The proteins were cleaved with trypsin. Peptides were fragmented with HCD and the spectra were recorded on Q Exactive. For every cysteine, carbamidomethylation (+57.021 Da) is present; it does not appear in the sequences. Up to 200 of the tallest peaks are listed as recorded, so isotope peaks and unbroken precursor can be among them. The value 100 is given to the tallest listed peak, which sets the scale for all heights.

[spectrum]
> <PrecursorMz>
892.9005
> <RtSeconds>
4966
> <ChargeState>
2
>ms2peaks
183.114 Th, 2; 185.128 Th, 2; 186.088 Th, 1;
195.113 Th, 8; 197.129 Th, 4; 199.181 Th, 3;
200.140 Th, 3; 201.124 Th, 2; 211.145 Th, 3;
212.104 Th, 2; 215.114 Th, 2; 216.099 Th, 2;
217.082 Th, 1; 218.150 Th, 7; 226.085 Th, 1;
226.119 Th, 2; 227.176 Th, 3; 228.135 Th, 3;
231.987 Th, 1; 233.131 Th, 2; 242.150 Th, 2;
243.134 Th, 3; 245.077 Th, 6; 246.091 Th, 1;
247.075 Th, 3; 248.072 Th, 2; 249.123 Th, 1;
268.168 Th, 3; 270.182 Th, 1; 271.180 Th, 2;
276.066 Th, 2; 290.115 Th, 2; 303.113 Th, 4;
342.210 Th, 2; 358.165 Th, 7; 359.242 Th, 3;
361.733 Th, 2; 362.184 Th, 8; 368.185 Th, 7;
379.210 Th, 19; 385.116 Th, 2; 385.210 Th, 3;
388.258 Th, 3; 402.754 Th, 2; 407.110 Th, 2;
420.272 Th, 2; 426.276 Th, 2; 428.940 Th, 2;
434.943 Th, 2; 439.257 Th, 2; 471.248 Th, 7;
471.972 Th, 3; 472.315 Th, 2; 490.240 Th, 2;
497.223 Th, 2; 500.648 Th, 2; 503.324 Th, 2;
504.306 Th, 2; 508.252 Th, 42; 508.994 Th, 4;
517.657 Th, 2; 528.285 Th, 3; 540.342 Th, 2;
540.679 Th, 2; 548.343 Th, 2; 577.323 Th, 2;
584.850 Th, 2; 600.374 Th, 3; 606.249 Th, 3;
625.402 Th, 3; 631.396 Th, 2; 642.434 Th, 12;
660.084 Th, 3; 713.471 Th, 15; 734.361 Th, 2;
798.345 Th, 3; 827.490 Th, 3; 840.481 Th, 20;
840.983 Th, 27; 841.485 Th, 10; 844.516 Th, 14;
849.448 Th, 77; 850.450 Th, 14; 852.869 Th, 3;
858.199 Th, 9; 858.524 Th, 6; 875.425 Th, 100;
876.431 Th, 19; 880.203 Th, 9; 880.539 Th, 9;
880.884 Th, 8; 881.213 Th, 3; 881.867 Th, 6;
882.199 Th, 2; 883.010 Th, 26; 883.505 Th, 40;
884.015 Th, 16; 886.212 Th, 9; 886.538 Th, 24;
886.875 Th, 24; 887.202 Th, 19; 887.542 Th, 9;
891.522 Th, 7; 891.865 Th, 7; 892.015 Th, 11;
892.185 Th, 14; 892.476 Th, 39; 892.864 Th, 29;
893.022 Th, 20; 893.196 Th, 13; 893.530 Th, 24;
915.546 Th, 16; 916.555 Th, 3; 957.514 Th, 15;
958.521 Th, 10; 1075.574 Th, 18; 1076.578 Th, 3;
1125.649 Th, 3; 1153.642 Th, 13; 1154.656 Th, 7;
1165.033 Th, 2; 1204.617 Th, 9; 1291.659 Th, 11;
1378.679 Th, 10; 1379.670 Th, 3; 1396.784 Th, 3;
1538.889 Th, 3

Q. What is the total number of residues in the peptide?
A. It contains 16 residues.

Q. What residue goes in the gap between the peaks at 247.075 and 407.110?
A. They sit 160.035 apart, and that matches cysteine (C) with carbamidomethylation (residue mass 160.031).

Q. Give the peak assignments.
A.
m/z 359.242: y3
m/z 472.315: y4
m/z 642.434: y6
m/z 713.471: y7
m/z 844.516: y8
m/z 915.546: y9
m/z 1075.574: y10
m/z 1204.617: y11
m/z 1291.659: y12
m/z 1378.679: y13
m/z 247.075: b2
m/z 407.110: b3
m/z 271.180: y2-NH3
m/z 342.210: y3-NH3
m/z 625.402: y6-NH3
m/z 827.490: y8-NH3
m/z 916.555: y9 isotope
m/z 1076.578: y10 isotope

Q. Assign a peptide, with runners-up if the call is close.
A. MDCSSECAMAGLLALR
Confidence in the match: good, 90%
Runners-up: n/a

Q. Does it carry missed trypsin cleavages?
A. Count: 0.

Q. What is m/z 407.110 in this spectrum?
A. What appears at m/z 407.110 is b3, namely the first 3 residues (MDC), charge 1+.